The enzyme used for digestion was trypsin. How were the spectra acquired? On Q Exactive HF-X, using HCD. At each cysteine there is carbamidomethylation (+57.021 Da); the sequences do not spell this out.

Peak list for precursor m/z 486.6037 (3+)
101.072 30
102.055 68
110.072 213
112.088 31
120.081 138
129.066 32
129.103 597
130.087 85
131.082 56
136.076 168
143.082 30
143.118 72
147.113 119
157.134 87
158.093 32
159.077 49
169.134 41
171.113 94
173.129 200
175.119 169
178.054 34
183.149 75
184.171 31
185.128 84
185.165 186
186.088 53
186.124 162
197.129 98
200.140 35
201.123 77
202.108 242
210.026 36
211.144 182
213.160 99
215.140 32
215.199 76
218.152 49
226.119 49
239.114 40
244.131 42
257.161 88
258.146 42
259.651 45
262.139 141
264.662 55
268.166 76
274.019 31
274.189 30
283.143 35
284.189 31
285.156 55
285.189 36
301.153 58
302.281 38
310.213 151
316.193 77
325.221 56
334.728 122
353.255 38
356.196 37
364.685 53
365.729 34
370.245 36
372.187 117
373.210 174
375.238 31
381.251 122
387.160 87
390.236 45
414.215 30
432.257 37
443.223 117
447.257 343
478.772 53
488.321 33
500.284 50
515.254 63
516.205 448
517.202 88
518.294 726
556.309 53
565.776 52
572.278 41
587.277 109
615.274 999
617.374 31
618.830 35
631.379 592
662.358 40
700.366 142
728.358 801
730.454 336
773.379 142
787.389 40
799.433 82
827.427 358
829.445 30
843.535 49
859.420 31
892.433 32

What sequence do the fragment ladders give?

From precursor m/z 486.6037 and charge 3+, the neutral mass comes to 1456.789 Da.

Stepping through the y ions from the C-terminus, beginning from water plus a proton (19.018):
y1 147.113: +128.095 = K
y2 262.139: +115.026 = D
y3 390.236: +128.097 = K
y4 447.257: +57.021 = G
y5 518.294: +71.037 = A
y6 631.379: +113.085 = L/I
y7 730.454: +99.075 = V
y8 843.535: +113.081 = L/I
Subtracting the last y ion from MH+: 614.26 = an unresolved gap

b series, reading in from the N-terminus, initial value a proton (1.007):
b 387.160: +386.153 = an unresolved gap
b 516.205: +129.045 = E
b 615.274: +99.069 = V
b 728.358: +113.084 = L/I
b 827.427: +99.069 = V

Combined: <gap 386.153>EVLVLAGKDK. These steps give only the mass of each gap. Leu and Ile weigh the same, so both are written L.

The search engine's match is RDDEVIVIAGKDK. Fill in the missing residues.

RDD weighs 386.155, for the gap of 386.153.
Its calculated mass is 1456.789 Da, and the precursor gives 1456.789.

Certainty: 0.99
Peak assignments: 102.055 E immonium, 112.088 R-NH3 immonium, 129.103 y1-H2O+, 130.087 y1-NH3+, 147.113 y1+, 157.134 int(IA-CO), 185.128 int(IA), 185.165 int(VI-CO), 186.124 int(GK), 213.160 int(VI), 244.131 y2-H2O+, 259.651 y5++, 262.139 y2+, 301.153 int(GKD), 316.193 y6++, 364.685 b6++, 365.729 y7++, 370.245 int(IAGK), 372.187 int(AGKD), 373.210 y3-NH3+, 387.160 b3+, 390.236 y3+, 414.215 b7++, 447.257 y4+, 500.284 y5-H2O+, 516.205 b4+, 518.294 y5+, 587.277 a5+, 615.274 b5+, 631.379 y6+, 700.366 a6+, 728.358 b6+, 730.454 y7+, 799.433 a7+, 827.427 b7+, 843.535 y8+
Probable co-eluting peptide: GAKGEISAVTHFM(ox)TAAHAK (4+, m/z 486.50): 129.066 b2+, 218.152 y2+, 257.161 b3+, 443.223 b5+, 556.309 b6+, 892.433 y8+